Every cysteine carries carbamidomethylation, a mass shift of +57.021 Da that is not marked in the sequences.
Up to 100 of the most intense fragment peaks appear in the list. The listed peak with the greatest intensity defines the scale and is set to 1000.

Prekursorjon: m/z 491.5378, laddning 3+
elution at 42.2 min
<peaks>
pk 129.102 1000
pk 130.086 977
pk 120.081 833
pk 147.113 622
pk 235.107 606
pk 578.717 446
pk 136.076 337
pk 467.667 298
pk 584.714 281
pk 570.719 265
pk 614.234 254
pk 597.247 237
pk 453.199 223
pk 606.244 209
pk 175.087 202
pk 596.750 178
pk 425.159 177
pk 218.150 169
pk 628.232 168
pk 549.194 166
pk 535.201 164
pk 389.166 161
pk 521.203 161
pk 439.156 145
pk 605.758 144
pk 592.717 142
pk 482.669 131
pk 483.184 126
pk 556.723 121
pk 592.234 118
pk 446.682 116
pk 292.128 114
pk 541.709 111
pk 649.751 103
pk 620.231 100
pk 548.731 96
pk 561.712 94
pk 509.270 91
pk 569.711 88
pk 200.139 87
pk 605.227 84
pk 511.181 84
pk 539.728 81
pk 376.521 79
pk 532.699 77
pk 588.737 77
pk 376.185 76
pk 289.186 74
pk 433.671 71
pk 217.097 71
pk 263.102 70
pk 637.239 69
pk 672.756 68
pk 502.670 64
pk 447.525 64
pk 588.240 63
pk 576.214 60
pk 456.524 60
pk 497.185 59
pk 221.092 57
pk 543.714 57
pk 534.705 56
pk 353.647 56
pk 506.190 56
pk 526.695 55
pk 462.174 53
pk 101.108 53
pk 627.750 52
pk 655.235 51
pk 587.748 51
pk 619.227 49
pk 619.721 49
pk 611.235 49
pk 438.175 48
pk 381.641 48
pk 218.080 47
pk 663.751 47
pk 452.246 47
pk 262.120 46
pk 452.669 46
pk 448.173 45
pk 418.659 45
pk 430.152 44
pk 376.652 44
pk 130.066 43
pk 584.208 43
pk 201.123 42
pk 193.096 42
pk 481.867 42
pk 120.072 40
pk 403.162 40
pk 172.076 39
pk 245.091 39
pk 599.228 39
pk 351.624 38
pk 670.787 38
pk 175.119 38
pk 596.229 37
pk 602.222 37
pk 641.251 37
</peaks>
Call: DFNLFSSDGYAAK with a calcium ion in place of two protons (+37.947 Da); the site is not settled (90%)
Fragment ions: y1-H2O (129.102), y1-NH3 (130.086), imm F (120.081), y1 (147.113), a2 (235.107), imm Y (136.076), y11-NH3++ (597.247), y12+++ (453.199), y11-H2O++ (596.750), y2 (218.150), y11++ (605.758), y9-H2O++ (483.184), internal GYA (292.128), y10++ (548.731), y5 (509.270), y2-H2O (200.139), y10-H2O++ (539.728), y3 (289.186), b2 (263.102), imm K (101.108), y4 (452.246), y8++ (418.659), y2-NH3 (201.123), b2-H2O (245.091)

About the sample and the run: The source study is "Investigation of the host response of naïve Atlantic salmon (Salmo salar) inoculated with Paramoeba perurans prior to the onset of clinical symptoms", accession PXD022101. The sample derives from Salmo salar. Serum diluted in Tris/SDS buffer, reduced with DTT, FASP clean-up, iodoacetamide alkylation, trypsin digestion, C18 StageTip desalting; 60 min C18 nanoLC gradient, Q Exactive data-dependent top-12 HCD, label-free. Enzyme: trypsin. Spectra were acquired by HCD fragmentation; the instrument was Q Exactive.